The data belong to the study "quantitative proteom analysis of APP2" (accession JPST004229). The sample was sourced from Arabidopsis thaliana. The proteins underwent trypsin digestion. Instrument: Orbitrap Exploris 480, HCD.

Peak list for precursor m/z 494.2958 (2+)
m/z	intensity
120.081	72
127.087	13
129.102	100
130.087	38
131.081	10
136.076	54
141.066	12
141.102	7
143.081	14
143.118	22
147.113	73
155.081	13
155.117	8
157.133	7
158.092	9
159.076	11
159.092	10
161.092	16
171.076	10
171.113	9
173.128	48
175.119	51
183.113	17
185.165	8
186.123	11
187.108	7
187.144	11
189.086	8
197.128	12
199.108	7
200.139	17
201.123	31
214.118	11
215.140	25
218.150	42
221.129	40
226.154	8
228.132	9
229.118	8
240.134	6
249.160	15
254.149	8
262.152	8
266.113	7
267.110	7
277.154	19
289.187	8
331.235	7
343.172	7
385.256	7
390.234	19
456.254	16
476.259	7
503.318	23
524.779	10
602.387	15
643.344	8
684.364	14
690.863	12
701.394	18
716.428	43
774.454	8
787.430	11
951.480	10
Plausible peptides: {"GTINVLTAAK": "confident, 99%"}
Chemical formula: C43H78N12O14
Monoisotopic mass: 986.5760 Da
Precursor error: +1.0 ppm
Explained intensity: 38%
Backbone bonds with an ion: 8 of 9
Neutral mass: 986.577 Da
Residues the ladder does not order: G1-T2
Assignments:
m/z 147.113: y1
m/z 218.150: y2
m/z 289.187: y3
m/z 390.234: y4
m/z 503.318: y5
m/z 602.387: y6
m/z 716.428: y7
m/z 159.076: b2
m/z 129.102: y1-H2O
m/z 130.087: y1-NH3
m/z 200.139: y2-H2O
m/z 201.123: y2-NH3
m/z 141.066: b2-H2O
m/z 254.149: b3-H2O
m/z 131.081: a2